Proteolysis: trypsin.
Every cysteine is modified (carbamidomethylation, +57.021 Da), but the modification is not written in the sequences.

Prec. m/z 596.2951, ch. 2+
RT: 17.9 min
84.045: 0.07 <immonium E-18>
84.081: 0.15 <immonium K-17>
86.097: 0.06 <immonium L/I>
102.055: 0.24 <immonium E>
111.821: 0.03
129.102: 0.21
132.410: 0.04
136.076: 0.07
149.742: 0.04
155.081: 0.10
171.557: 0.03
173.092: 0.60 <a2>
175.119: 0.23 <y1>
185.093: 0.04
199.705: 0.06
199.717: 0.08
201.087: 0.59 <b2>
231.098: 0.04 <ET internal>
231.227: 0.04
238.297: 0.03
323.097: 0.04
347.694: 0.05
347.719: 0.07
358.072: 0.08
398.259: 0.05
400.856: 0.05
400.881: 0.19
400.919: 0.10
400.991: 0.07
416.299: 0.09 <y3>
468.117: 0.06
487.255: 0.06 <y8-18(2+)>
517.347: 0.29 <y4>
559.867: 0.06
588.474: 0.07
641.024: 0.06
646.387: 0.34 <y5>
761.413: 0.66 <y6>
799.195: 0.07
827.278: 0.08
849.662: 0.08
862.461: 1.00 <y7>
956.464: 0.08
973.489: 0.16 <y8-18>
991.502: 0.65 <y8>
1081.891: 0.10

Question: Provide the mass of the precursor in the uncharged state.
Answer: A neutral mass of 1190.576 Da follows from (m/z − 1.00728) × 2.

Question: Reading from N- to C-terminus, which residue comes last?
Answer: The residue is arginine (R).

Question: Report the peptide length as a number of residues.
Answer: 10 amino acid residues.

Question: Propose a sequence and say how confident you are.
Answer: AEETDETLKR - 99%

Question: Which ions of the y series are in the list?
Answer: y1, y3, y4, y5, y6, y7 and y8.

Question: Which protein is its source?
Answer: ZU5 domain-containing protein (A0A5K4FFN6), residues 2115 to 2124; it is shared, with other genes numbering 2.

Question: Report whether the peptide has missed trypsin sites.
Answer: The sequence shows 1: after K9.

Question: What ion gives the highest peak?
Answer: Ion: y7. m/z: 862.461. Corresponds to the last 7 residues (TDETLKR), charge 1+.